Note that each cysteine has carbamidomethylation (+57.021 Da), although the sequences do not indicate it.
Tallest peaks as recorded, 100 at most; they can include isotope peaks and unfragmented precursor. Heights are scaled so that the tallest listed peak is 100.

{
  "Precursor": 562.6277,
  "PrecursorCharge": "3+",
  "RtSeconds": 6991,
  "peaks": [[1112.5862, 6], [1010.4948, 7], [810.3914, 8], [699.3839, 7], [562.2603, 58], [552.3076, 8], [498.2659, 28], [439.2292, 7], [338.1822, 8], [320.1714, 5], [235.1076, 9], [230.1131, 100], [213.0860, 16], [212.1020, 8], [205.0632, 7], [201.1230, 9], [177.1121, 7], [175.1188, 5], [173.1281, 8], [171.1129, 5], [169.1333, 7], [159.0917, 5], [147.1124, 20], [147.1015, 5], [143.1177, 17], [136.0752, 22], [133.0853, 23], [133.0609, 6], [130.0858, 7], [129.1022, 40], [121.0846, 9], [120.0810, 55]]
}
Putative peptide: SLHTLFGDKLCAIPN [0.99]
PTMs: only the fixed ones
Chemical formula: C75H120N20O22S
Theoretical neutral mass: 1684.8607 Da
Precursor neutral mass: 1684.861 Da
Cleavage: one end was not made by the enzyme
Order not shown by the fragments: S1-L2, G7-I13
Ion assignments: y1 +N at 133.0609; y2 +P at 230.1131; b2 +SL at 201.1230; b3 +H at 338.1822; b4 +T at 439.2292; b5 +L at 552.3076; b6 +F at 699.3839; y2-H2O at 212.1020; y2-NH3 at 213.0860; b3-H2O at 320.1714; a2 at 173.1281; F immonium at 120.0810; F immonium iso1 at 121.0846

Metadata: Enzyme: trypsin. Spectrometer: Q Exactive Plus.